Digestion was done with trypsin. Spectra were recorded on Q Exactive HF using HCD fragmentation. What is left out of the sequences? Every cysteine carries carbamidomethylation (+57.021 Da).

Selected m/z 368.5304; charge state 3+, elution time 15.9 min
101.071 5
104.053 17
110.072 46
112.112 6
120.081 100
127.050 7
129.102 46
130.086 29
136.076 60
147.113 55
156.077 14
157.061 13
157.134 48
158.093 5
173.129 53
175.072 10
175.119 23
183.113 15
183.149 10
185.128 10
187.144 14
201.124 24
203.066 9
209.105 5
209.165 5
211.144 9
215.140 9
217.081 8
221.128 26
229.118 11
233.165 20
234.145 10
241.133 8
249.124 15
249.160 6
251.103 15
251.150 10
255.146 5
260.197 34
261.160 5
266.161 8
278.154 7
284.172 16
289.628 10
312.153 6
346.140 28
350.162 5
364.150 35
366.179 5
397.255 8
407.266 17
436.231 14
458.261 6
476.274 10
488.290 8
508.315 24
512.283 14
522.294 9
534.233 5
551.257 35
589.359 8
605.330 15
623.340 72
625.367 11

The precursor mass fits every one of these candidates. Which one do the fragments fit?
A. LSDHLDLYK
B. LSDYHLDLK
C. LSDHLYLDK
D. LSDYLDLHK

Which one? D, LSDYLDLHK.

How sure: firm, 99%
Peak assignments: 136.08: imm Y, 147.11: y1, 173.13: a2, 110.07: imm H, 129.10: y1-H2O, 130.09: y1-NH3, 201.12: b2, 284.17: y2, 183.11: b2-H2O, 512.28: y4, 625.37: y5, 266.16: y2-H2O, 397.26: y3, 366.18: internal DLH